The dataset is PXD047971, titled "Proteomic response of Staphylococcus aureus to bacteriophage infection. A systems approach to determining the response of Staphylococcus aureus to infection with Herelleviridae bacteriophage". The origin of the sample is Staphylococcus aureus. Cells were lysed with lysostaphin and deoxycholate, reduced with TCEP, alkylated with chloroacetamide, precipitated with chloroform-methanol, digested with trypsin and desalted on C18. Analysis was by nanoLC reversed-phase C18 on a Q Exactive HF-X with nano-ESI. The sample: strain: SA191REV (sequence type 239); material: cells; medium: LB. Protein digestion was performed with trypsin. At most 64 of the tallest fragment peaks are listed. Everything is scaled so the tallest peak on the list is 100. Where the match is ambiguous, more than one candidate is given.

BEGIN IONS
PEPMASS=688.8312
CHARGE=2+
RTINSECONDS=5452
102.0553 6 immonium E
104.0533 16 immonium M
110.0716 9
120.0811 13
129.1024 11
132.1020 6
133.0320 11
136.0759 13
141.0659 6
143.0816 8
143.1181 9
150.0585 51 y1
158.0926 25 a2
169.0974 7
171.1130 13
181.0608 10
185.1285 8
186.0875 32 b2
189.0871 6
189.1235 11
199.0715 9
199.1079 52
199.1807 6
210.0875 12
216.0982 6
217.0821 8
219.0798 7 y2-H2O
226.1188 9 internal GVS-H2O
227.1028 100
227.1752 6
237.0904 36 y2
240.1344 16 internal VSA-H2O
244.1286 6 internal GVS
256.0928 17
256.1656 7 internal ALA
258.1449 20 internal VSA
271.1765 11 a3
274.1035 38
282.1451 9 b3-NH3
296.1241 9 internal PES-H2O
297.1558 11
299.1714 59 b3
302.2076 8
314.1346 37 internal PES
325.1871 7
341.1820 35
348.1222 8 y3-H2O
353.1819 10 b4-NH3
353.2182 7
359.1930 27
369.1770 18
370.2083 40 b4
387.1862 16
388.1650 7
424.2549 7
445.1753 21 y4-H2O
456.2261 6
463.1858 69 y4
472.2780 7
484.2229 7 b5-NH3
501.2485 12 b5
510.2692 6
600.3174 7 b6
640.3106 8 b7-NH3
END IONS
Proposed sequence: NALAMVGVSAPESM
Confidence: almost certain, 99%
Modified residues: none
Elemental formula: C57H97N15O20S2
Calculated mass: 1375.6476 Da
Share of listed intensity explained: 49%
Backbone bonds with an ion: 8 of 13
Measured neutral mass: 1375.648 Da
Order taken from the database: N1-A2, G7-A10, P11-E12